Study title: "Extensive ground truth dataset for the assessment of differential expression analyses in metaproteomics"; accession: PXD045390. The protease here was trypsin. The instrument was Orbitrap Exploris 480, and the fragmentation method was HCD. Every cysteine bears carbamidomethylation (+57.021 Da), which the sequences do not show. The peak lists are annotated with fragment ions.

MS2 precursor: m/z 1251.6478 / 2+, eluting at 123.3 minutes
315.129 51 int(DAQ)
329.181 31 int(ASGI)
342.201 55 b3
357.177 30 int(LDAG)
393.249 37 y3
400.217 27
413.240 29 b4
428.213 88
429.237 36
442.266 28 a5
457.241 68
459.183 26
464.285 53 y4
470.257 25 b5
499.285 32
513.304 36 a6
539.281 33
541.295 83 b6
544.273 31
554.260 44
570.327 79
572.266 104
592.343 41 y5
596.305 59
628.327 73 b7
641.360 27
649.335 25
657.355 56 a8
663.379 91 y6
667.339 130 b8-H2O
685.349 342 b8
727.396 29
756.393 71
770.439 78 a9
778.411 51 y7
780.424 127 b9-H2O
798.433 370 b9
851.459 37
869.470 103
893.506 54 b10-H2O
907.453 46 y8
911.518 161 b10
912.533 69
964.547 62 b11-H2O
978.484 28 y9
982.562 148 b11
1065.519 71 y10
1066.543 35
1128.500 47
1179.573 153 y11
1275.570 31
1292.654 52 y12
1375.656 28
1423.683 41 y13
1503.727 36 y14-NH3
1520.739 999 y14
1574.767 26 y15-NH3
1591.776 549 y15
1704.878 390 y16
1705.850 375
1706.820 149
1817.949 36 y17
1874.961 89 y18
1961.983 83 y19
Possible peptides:
1. LLDAGASGIIAPMINSAEDAQAFVK | secure
PTMs: none
Elemental formula: C110H180N28O36S
Theoretical neutral mass: 2501.2836 Da
Share of listed intensity explained: 75%
Bond coverage: 20 of 24
Order not fixed by the main ion series: L1-D3, F23-K25